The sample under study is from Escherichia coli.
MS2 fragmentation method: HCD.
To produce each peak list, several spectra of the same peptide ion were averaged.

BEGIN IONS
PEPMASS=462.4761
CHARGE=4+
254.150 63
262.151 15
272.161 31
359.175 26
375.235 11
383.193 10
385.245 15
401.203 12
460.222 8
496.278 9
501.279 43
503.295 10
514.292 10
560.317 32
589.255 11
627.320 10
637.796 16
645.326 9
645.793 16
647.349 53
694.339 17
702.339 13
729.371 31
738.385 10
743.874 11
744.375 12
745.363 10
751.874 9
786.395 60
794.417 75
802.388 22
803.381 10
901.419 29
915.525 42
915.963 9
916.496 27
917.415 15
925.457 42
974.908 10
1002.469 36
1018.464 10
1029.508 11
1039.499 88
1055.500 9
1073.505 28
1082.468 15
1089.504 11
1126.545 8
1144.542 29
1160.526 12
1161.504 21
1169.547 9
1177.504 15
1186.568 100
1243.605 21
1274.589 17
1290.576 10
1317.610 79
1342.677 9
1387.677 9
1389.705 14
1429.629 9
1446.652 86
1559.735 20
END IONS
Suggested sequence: GTIIEMFNM(ox)FSGGALSR, probability 95%; or GTIIEM(ox)FNMFSGGALSR, probability 5%
Positional isomers that this scan does not fully resolve.
Elemental formula: C80H127N21O25S2 | Monoisotopic mass: 1845.8753 Da | Intensity explained: 23% | Bonds covered: 11 of 16 | Species: Escherichia coli
Fragment ions (first sequence):
262.151	y(2)
375.235	y(3)
503.295	y(5)
560.317	y(6)
647.349	y(7)
794.417	y(8)
1055.500	y(10)
272.161	b(3)
385.245	b(4)
514.292	b(5)
645.326	b(6)
254.150	b(3)-18
496.278	b(5)-18
627.320	b(6)-18